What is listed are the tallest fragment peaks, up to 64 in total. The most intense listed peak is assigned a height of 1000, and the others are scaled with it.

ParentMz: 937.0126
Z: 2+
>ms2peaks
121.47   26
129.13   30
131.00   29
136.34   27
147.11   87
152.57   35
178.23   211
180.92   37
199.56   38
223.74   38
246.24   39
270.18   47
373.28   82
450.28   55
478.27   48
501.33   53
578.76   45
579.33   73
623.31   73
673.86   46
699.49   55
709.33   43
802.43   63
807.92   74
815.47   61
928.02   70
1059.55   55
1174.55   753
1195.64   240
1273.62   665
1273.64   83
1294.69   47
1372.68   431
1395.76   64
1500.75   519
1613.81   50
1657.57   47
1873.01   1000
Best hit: VGIAHTVHDEDVVQLIK
Chance of being right: 99%
Runners-up: none found
PTMs: none
Precursor mass error: +0.1 ppm
Share of listed intensity explained: 82%
Bonds covered: 10 of 16
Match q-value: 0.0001
Protein: Developmentally-regulated GTP-binding protein 2 (LOC113494735, A0A7E5VL06)
Organism: Trichoplusia ni
Order not fixed by the main ion series: V1-I3, A4-H5, H8-D11
Identified fragments: 147.11: y1; 270.18: b3; 373.28: y3; 450.28: a5; 478.27: b5; 501.33: y4; 578.76: b11-H2O++; 579.33: b6; 699.49: y6; 802.43: y14++; 928.02: parent-H2O++; 1174.55: b11; 1195.64: y10; 1273.62: b12; 1294.69: y11; 1372.68: b13; 1395.76: y12; 1500.75: b14; 1613.81: b15; 1873.01: parent

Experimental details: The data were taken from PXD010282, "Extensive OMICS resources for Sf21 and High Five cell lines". Species listed for the study: Spodoptera frugiperda and Trichoplusia ni. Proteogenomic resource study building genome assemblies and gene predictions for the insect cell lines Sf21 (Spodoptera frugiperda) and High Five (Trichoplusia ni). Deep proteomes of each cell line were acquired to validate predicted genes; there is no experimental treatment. Conditions of this sample: strain: High Five; material: cells; extract: tryptic peptides, high pH reversed-phase prefractionated; method: MaxQuant Andromeda peak list, HCD FTMS. Proteins were subjected to digestion with trypsin. Note that fragments of known charge are reported as if singly charged.